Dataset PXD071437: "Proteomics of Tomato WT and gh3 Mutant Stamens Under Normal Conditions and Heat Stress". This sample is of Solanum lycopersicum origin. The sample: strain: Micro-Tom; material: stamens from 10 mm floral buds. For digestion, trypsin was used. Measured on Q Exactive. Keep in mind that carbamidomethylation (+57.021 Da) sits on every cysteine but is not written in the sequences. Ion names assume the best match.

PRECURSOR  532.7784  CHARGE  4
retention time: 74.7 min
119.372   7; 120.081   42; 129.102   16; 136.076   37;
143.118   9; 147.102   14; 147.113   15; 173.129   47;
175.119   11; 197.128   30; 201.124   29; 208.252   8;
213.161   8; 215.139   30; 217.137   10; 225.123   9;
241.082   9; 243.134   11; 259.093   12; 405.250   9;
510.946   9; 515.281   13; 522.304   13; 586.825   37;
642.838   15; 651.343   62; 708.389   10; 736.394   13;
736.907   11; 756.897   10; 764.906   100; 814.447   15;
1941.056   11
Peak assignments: {"y1 +R": 175.119, "y8^2": 522.304, "y9^2 +E": 586.825, "y10^2 +E": 651.343, "y12^2 +GL": 736.394, "y13^2 +G": 764.906, "y14^2 +V": 814.447, "b2 +EL": 243.134, "y10-17^2": 642.838, "b2-18": 225.123, "a2": 215.139, "int(EE-18)": 241.082, "int(EE)": 259.093}
Hits:
  ELEEVGGLEELEKEVNRR (high, 90%)
PTMs: none
Chemical formula: C89H150N26O34
Calculated mass: 2127.0808 Da
Mass error: +1.7 ppm
Share of listed intensity explained: 49%
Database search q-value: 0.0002
Residues whose order the peaks leave open: E1-L2, G7-L8, L11-R17